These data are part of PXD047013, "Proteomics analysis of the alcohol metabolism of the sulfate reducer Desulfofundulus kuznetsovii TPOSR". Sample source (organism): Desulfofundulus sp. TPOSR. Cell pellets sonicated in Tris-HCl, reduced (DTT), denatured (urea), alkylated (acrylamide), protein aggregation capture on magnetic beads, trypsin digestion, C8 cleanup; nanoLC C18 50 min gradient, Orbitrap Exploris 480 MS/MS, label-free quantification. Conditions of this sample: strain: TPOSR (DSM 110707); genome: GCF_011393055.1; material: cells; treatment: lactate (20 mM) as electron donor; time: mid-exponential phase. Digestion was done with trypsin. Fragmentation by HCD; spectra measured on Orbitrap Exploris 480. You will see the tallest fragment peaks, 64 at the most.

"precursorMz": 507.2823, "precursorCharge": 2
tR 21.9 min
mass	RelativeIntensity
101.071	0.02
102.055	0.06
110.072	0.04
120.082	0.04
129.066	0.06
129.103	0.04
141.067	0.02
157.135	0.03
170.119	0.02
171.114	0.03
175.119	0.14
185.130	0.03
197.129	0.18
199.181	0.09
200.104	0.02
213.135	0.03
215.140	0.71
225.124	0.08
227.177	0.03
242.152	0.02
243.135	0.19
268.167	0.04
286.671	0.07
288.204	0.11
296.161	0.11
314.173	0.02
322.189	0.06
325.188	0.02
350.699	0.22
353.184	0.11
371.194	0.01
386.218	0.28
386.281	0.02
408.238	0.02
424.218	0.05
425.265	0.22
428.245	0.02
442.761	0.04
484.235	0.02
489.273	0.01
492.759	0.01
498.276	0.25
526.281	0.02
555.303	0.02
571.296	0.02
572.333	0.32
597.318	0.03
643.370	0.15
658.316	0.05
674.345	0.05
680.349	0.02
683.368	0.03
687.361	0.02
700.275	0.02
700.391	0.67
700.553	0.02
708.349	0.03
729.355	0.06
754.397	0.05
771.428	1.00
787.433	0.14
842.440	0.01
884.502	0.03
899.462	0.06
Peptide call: ELAGAFHLR (secure)
Mods: none
Molecular formula: C46H72N14O12
Error: +4.6 ppm
Bond coverage: 8 of 8
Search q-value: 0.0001
Fragment assignments:
| m/z | ion |
|---|---|
| 771.428 | y(7) |
| 215.140 | a(2) |
| 700.391 | y(6) |
| 572.333 | y(4) |
| 386.218 | y(7)²⁺ |
| 498.276 | precursor-H2O²⁺ |
| 425.265 | y(3) |
| 350.699 | y(6)²⁺ |
| 243.135 | b(2) |
| 643.370 | y(5) |
| 175.119 | y(1) |
| 353.184 | b(4)-H2O |
| 288.204 | y(2) |
| 296.161 | b(3)-H2O |
| 225.124 | b(2)-H2O |
| 286.671 | y(4)²⁺ |
| 102.055 | a(1) |
| 322.189 | y(5)²⁺ |
| 129.066 | int AG |
| 754.397 | y(7)-NH3 |
| 424.218 | b(5)-H2O |
| 442.761 | y(8)²⁺ |
| 110.072 | Imm-H |
| 120.082 | Imm-F |
| 157.135 | int LA-CO |
| 185.130 | int LA |
| 708.349 | b(7)-H2O |
| 683.368 | y(6)-NH3 |
| 200.104 | int AGA |
| 555.303 | y(4)-NH3 |
| 408.238 | y(3)-NH3 |
| 242.152 | int LAG |
| 101.071 | int AG-CO |
| 571.296 | b(6)-H2O |
| 314.173 | b(3) |
| 371.194 | b(4) |